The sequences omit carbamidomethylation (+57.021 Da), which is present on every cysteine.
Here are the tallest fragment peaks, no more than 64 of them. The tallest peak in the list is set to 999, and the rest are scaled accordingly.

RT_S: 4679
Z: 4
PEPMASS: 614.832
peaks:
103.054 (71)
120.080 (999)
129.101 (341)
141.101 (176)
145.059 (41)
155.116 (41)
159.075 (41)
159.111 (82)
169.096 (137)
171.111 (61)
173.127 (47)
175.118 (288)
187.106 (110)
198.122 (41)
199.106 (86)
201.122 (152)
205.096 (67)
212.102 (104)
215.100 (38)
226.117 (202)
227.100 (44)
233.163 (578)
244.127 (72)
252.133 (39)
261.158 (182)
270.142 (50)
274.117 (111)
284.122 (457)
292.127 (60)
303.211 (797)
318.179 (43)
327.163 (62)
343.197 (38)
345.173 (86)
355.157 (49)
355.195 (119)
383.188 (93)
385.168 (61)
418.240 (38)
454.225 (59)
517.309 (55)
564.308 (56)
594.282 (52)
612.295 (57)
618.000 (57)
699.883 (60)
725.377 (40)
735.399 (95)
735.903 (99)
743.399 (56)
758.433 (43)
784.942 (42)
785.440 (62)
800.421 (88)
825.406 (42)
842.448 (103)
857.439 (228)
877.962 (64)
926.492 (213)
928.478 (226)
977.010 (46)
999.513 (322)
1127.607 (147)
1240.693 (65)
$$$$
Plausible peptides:
1) LFGSVTPADVASAIKAAGGPEVDKR (confident, 99%)
Chemical formula: C108H178N30O35
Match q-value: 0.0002
Protein match: Large ribosomal subunit protein bL9 (rplI, Q9X8U5)
Protein positions: 89-113
Organism: Streptomyces coelicolor
Precursor neutral mass: 2455.299 Da
Order not fixed by the main ion series: L1-F2, S4-V5, S12-A13, P20-E21
Explained peaks: imm F = 120.080 | internal PA-CO = 141.101 | internal GS = 145.059 | internal AS = 159.075 | internal SV-CO = 159.111 | internal PA = 169.096 | internal VA = 171.111 | internal VT-CO = 173.127 | y1 = 175.118 | internal SV = 187.106 | internal TP = 199.106 | internal VT = 201.122 | internal FG = 205.096 | internal GGP = 212.102 | internal DV = 215.100 | internal PE = 227.100 | a2 = 233.163 | internal DK = 244.127 | internal TPA-H2O = 252.133 | b2 = 261.158 | internal TPA = 270.142 | internal FGS-H2O = 274.117 | internal PAD = 284.122 | internal FGS = 292.127 | y2 = 303.211 | b3 = 318.179 | internal VDK = 343.197 | internal GSVT = 345.173 | internal PADV = 383.188 | internal TPAD = 385.168 | y3 = 418.240 | internal PADVA = 454.225 | y4 = 517.309 | y11++ = 564.308 | y19+++ = 618.000 | y14++ = 699.883 | y15++ = 735.399 | y15++ 13C = 735.903 | y6 = 743.399 | y16++ = 784.942 | y16++ 13C = 785.440 | y7 = 800.421 | y17++ = 842.448 | y8 = 857.439 | y18++ = 877.962 | y19++ = 926.492 | y9 = 928.478 | y20++ = 977.010 | y10 = 999.513 | y11 = 1127.607 | y12 = 1240.693

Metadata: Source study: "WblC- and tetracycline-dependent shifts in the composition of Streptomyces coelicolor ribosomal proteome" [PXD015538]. The origin of the sample is Streptomyces coelicolor A3(2). Recorded for this sample: strain: A3(2); material: 70S ribosome fraction; genotype: wild type; treatment: untreated. Digestion: trypsin. Mass spectrometer: Q Exactive. Fragmentation method: HCD.